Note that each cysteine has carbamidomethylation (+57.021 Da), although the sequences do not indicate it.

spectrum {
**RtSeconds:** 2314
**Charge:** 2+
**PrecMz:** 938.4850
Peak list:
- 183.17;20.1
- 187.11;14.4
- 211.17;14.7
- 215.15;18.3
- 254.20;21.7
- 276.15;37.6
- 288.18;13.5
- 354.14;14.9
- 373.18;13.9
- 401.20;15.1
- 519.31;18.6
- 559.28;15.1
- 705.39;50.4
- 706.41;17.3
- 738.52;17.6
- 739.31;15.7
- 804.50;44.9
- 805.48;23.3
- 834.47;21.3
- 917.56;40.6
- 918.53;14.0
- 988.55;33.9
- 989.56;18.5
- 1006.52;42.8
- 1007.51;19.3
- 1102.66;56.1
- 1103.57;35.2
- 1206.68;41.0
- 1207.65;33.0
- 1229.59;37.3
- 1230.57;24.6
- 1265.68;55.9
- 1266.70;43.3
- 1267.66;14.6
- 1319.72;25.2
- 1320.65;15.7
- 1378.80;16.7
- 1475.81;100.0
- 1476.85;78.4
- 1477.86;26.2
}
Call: LTGEPLYNAIVWQDTR - 0.99
Molecular formula: C85H130N22O26
Theoretical neutral mass: 1874.9527 Da
Precursor mass error: +1.5 ppm
Share of listed intensity explained: 67%
Annotation:
276.15	y2
519.31	y4
705.39	y5
804.50	y6
917.56	y7
988.55	y8
1102.66	y9
1265.68	y10
1378.80	y11
1475.81	y12
738.52	y12++
215.15	b2
401.20	b4
254.20	b3-H2O
187.11	a2
373.18	a4 or y3-H2O
706.41	y5 iso1
805.48	y6 iso1
918.53	y7 iso1
989.56	y8 iso1
1103.57	y9 iso1
1266.70	y10 iso1
1476.85	y12 iso1

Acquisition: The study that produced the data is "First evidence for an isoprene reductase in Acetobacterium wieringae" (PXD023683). Sample details: organism: enrichment culture (Acetobacterium wieringae and Comamonas sp.); material: cells; medium: H2/bicarbonate minimal medium; treatment: isoprene; time: 10 days. Enzyme used for proteolysis: trypsin. The instrument was Orbitrap Fusion Lumos, and the fragmentation method was HCD. Fragment m/z values are accurate only to about 0.5.